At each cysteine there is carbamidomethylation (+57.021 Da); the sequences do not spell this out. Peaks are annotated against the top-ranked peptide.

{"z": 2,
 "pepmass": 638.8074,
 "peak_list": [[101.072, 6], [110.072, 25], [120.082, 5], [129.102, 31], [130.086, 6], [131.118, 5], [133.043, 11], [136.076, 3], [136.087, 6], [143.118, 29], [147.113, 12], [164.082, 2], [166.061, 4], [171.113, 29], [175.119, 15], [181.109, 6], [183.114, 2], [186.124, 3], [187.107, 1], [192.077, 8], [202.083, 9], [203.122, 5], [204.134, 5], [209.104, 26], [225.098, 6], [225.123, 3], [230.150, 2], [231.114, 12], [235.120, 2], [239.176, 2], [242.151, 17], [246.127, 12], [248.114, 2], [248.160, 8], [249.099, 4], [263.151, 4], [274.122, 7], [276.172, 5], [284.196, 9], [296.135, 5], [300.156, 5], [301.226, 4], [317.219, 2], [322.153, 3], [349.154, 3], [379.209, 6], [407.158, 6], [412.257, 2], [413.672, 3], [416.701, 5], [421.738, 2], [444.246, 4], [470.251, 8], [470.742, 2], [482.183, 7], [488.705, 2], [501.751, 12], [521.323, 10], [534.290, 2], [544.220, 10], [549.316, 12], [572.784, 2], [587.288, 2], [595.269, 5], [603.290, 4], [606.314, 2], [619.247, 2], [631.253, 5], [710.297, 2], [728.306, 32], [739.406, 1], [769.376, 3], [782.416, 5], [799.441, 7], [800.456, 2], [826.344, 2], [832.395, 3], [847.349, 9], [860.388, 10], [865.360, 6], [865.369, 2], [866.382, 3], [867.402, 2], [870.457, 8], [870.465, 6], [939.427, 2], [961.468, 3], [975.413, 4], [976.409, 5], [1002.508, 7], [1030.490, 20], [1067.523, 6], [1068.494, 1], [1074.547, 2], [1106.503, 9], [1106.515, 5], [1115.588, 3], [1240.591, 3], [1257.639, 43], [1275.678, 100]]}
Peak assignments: 407.16 y3 +CLD | 544.22 y4 +H | 631.25 y5 +S | 728.31 y6 +P | 865.36 y7 +H | 1106.50 y9 +IQ | 603.29 y10++ +V | 171.11 b2 +AV | 284.20 b3 +I | 412.26 b4 +Q | 549.32 b5 +H | 870.46 b8 +PSH | 1030.49 b9 +C | 710.30 y6-H2O | 847.35 y7-H2O | 975.41 y8-H2O | 976.41 y8-NH3 | 488.71 y8-NH3++ | 143.12 a2 | 521.32 a5 | 322.15 internal HPS | 379.21 internal IQH | 482.18 internal PSHC | 595.27 internal PSHCL | 101.07 immonium Q | 110.07 immonium H | 133.04 immonium C(cam)
Top candidate: AVIQHPSHCLD, secure
Modified residues: only the fixed ones; Elemental formula: C54H85N17O17S; Monoisotopic mass: 1275.6030 Da; Error: -2.2 ppm; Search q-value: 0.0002; Precursor neutral mass: 1275.600 Da

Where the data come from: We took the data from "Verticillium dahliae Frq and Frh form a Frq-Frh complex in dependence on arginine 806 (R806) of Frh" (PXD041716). Sample from Verticillium dahliae JR2. Experimental condition: strain: JR2; material: mycelium; medium: simulated xylem medium; time: 2 days; extract: GFP pull-down eluate. Proteins were subjected to digestion with trypsin. Acquired on Q Exactive HF. The peak lists were processed by MaxQuant, which moves fragments of known charge to their 1+ m/z.